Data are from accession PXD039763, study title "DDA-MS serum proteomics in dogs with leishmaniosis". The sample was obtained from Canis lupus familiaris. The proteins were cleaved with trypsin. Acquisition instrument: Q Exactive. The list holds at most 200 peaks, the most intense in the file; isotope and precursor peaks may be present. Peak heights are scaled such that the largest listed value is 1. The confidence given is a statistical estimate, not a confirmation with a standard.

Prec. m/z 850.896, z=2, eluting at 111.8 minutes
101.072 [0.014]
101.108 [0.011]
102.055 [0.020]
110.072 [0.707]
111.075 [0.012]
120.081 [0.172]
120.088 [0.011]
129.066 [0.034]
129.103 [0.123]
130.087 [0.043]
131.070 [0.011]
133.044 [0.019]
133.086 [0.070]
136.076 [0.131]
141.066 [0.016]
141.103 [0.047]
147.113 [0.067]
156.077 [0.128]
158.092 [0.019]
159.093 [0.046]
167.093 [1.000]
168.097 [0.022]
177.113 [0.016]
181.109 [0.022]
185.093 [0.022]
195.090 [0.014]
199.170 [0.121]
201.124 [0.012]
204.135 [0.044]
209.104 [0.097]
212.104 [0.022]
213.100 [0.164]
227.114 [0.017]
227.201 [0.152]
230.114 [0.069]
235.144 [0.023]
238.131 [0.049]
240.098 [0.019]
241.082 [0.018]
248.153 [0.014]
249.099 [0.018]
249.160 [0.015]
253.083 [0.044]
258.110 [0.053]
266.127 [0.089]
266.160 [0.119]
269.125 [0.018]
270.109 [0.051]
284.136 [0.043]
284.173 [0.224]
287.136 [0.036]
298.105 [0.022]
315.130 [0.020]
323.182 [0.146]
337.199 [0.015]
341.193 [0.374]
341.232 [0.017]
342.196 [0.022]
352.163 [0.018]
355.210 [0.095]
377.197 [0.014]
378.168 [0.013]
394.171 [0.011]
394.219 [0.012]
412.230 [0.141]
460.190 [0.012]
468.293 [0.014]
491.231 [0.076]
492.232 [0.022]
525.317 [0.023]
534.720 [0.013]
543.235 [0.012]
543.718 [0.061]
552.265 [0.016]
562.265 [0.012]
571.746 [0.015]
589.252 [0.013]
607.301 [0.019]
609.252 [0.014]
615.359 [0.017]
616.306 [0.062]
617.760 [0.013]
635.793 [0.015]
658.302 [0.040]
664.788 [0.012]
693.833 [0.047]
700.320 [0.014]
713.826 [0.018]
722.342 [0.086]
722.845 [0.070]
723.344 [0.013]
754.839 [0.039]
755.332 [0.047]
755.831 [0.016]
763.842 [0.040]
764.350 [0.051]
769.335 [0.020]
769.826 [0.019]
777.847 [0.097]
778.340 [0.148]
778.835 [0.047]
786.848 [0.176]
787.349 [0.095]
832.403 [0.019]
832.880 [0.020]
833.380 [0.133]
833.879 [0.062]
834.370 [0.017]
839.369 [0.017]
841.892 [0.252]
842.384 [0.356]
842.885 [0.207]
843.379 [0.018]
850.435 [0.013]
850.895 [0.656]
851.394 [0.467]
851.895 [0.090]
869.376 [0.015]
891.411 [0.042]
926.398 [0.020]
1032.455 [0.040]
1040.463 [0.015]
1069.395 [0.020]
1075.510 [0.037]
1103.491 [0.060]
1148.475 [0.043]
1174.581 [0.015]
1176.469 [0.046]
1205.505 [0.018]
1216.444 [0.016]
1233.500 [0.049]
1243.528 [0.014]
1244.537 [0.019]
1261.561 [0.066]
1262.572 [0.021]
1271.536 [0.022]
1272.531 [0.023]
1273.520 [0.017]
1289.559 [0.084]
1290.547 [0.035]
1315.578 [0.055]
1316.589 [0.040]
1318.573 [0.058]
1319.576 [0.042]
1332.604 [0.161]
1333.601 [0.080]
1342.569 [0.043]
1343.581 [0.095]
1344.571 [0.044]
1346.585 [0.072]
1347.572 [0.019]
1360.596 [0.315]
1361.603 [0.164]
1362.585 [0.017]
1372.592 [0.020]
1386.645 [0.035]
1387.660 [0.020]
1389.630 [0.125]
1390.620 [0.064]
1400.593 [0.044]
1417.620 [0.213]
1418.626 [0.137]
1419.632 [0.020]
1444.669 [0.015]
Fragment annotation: nothing assigned
Best candidate: unassigned
Precursor neutral mass: 1699.777 Da